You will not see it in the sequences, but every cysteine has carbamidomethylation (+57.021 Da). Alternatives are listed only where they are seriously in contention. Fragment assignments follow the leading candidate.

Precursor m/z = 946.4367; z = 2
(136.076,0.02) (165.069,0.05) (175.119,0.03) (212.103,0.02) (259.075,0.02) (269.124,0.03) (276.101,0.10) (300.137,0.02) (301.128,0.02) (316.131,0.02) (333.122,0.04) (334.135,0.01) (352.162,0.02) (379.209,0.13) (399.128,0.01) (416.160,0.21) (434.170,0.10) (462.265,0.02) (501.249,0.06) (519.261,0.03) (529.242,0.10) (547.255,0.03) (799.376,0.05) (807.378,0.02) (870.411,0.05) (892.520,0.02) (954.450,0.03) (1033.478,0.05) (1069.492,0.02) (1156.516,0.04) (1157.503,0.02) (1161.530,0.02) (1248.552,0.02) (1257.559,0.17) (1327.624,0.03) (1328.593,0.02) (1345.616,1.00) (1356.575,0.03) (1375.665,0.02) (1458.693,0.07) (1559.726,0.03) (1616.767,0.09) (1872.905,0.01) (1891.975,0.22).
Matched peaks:
175.12	y1 +R
379.21	y3 +GF
799.38	y7
870.41	y8 +A
1033.48	y9 +Y
1161.53	y10 +Q
1248.55	y11 +S
1345.62	y12 +P
1458.69	y13 +I
1616.77	y15 +GT
276.10	b2 +M[+15.9949]Q
333.12	b3 +G
434.17	b4 +T
547.26	b5 +I
1328.59	y12-NH3
212.10	b2-CH4SO
259.08	b2-NH3
269.12	b3-CH4SO
416.16	b4-H2O
529.24	b5-H2O
519.26	a5
136.08	Imm-Y
Hits:
* M[+15.9949]QGTIPSQYAGTFDGFR, very high, 99%
Mods: oxidation on M1
Error: +1.0 ppm
Intensity explained: 72%
Cleavages seen: 11 of 16
Species: Sordaria macrospora

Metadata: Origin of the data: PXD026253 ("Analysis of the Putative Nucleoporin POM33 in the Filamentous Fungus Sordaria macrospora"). The specimen is from Sordaria macrospora. Recorded for this sample: material: mycelium; medium: biomalt maize medium (BMM), liquid; time: 3 days growth; extract: anti-TagRFP-T pulldown, in-gel tryptic digest. Digested with trypsin. Instrument for these spectra: Q Exactive HF. Processing: isotope clusters collapsed and converted to charge 1; other peaks left as measured.